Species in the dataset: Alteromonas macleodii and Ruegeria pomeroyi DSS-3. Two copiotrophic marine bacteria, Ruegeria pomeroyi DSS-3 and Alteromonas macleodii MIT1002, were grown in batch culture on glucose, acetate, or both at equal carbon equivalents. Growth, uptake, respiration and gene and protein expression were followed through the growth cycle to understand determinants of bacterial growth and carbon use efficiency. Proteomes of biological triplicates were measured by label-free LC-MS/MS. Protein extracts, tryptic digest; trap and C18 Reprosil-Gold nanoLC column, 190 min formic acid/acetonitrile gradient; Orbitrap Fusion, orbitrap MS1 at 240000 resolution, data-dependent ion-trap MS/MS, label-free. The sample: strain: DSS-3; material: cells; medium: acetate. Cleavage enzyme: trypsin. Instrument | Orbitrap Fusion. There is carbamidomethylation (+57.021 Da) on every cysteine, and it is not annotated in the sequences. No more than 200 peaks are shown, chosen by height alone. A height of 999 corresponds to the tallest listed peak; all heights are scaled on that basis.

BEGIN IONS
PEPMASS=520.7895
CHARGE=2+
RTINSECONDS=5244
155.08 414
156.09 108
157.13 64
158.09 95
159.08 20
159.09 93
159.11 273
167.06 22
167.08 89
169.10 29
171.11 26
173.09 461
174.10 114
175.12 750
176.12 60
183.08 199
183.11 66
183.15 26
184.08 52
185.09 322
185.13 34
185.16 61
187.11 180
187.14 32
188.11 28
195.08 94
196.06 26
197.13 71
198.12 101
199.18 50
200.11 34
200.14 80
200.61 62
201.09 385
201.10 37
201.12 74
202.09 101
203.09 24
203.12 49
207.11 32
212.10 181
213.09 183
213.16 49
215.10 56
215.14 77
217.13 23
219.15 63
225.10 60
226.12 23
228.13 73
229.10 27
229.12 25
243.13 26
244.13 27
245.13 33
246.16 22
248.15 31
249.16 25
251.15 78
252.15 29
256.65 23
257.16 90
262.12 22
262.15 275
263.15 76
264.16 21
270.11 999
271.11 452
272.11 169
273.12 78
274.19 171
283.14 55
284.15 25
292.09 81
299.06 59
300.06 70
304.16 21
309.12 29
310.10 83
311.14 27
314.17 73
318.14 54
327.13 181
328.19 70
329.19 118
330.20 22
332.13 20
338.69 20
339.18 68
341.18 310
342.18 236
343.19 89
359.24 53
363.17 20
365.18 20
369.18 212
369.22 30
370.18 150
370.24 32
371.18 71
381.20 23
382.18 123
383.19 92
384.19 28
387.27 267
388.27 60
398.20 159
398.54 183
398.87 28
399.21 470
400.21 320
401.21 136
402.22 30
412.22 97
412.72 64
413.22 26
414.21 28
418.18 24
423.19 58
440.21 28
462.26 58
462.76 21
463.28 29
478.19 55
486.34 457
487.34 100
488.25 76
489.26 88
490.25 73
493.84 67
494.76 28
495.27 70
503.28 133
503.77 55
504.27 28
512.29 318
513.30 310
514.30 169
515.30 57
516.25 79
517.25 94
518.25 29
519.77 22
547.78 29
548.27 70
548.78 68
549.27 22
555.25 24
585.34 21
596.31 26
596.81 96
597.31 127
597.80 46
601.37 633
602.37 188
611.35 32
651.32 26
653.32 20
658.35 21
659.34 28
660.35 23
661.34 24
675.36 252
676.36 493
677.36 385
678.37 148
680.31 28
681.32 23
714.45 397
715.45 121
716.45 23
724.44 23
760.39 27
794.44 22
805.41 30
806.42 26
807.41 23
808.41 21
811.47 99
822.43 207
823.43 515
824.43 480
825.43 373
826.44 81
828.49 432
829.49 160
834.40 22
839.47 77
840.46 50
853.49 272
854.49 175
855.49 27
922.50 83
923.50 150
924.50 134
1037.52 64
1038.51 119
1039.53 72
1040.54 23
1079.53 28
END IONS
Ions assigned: 158.09 is y1-17; 175.12 is y1; 176.12 is y1 13C; 185.09 is a2; 195.08 is b2-18; 213.09 is b2; 257.16 is y2-17; 274.19 is y2; 309.12 is b3-18; 310.10 is b3-17; 327.13 is b3; 328.19 is int LDV; 370.24 is y3-17; 387.27 is y3; 388.27 is y3 13C; 412.22 is a4; 413.22 is a4 13C; 423.19 is b4-17; 440.21 is b4; 463.28 is y8(2+); 486.34 is y4; 487.34 is y4 13C; 555.25 is b5; 601.37 is y5; 602.37 is y5 13C; 714.45 is y6; 715.45 is y6 13C; 716.45 is y6 13C2; 811.47 is y7-17; 828.49 is y7; 829.49 is y7 13C
Candidate: DPNLDVLVR
Posterior probability: 99%
Alternatives: none
PTMs: none | Molecular formula: C45H77N13O15 | Protein match: Alcohol dehydrogenase 2 (SPO2609, Q5LQ86) | Protein positions: 345-353 | Order taken from the database: none